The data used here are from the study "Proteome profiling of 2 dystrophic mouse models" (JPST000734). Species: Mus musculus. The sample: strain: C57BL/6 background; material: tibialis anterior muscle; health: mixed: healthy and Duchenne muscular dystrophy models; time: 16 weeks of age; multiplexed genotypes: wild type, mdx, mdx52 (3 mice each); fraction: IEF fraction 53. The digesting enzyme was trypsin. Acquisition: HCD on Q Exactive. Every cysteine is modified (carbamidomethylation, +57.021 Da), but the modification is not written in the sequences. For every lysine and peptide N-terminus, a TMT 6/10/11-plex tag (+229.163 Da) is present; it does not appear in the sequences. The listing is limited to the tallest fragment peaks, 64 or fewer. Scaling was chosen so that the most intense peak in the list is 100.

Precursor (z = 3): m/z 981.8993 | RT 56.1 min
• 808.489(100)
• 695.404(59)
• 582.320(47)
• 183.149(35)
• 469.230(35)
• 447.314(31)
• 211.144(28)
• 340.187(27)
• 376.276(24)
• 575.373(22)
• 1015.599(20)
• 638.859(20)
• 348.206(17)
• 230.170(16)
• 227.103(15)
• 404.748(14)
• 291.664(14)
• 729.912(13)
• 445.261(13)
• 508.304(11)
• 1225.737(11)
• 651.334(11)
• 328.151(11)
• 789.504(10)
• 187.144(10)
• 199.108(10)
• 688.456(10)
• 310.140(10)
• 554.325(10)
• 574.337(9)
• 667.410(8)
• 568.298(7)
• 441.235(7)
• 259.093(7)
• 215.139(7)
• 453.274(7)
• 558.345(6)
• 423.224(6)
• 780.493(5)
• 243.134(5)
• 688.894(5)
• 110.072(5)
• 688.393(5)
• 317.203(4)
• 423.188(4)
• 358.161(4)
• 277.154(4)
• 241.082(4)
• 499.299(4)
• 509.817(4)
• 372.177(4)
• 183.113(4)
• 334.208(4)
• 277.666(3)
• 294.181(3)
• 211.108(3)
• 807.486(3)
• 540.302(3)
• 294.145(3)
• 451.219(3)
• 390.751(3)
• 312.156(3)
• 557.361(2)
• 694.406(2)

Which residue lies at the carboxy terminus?
Lysine, written K.

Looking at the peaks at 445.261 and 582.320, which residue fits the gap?
Gap: 137.059 | Match: histidine (H) | Residue mass: 137.059

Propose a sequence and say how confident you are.
SQHIIPLEEVTLEPLPETLQAK
Posterior probability: 99%

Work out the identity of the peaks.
[(110.072, "Imm-H"), (183.149, "int. IP-CO"), (187.144, "int. TL-CO"), (199.108, "int. EP-CO"), (211.144, "int. IP"), (215.139, "int. TL"), (227.103, "int. EP"), (230.170, "tag ion"), (241.082, "int. EE-H2O"), (243.134, "int. LE"), (259.093, "int. EE"), (291.664, "b3++"), (310.140, "int. PET-H2O"), (317.203, "b1"), (328.151, "int. PET"), (340.187, "int. PLE"), (348.206, "b4++"), (358.161, "int. EEV"), (372.177, "int. LEE"), (376.276, "y1"), (404.748, "b5++"), (441.235, "int. TLEP"), (445.261, "b2"), (447.314, "y2"), (453.274, "b6++"), (469.230, "int. PLEE"), (499.299, "y7-H2O++"), (508.304, "y7++"), (509.817, "b7++"), (554.325, "a3"), (557.361, "y3-H2O"), (558.345, "y3-NH3"), (568.298, "int. PLEEV"), (574.337, "b8++"), (575.373, "y3"), (582.320, "b3"), (638.859, "b9++"), (667.410, "a4"), (688.393, "b10++"), (688.456, "y4"), (688.894, "b10++ M+1"), (695.404, "b4"), (729.912, "b11-H2O++"), (780.493, "a5"), (789.504, "y5"), (808.489, "b5"), (1015.599, "y7"), (1225.737, "y9")]

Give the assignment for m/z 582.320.
Ion: b3. m/z: 582.320. Corresponds to the first 3 residues (SQH), charge 1+.

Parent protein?
Pleckstrin homology domain-containing family F member 1 (Plekhf1, Q3TB82), residues 76 to 97.

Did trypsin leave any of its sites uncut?
Count: 0.